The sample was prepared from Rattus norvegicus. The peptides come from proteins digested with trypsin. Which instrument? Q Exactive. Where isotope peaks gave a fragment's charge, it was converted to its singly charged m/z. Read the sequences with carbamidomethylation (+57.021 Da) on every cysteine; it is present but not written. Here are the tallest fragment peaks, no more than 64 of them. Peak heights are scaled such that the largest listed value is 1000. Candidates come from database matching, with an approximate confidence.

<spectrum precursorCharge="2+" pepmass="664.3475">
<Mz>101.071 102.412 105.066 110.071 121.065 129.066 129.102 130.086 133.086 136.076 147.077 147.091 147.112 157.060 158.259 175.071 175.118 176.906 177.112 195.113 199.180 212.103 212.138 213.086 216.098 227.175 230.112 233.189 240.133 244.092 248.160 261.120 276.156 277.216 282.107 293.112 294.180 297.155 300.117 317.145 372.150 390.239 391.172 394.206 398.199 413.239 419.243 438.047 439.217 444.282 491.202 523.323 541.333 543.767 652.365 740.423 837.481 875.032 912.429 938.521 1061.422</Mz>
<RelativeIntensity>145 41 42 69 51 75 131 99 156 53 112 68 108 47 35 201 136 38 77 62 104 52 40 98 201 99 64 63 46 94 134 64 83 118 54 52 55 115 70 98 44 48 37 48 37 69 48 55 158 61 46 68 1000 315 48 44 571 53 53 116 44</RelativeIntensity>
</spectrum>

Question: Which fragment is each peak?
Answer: 101.071 immonium Q, 129.102 y1-H2O, 130.086 y1-NH3, 147.077 a2, 147.112 y1, 157.060 b2-H2O, 175.071 b2, 195.113 internal-PP, 212.103 internal-QT-H2O, 216.098 internal-SQ, 230.112 internal-QT, 244.092 b3-H2O, 248.160 y2, 294.180 internal-PPV, 297.155 internal-PAQ, 317.145 internal-SQT, 372.150 b4-H2O, 394.206 internal-PAQP, 398.199 internal-QTPA, 419.243 y8^2, 444.282 y4, 491.202 b5, 523.323 y5-H2O, 541.333 y5, 652.365 y6-NH3, 740.423 y7, 837.481 y8, 938.521 y9

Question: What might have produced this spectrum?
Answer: SSSQTPAQPPVTK (prob. 0.99)

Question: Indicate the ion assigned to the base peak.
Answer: The peak at m/z 541.333 is y5: the last 5 residues (PPVTK), charge 1+.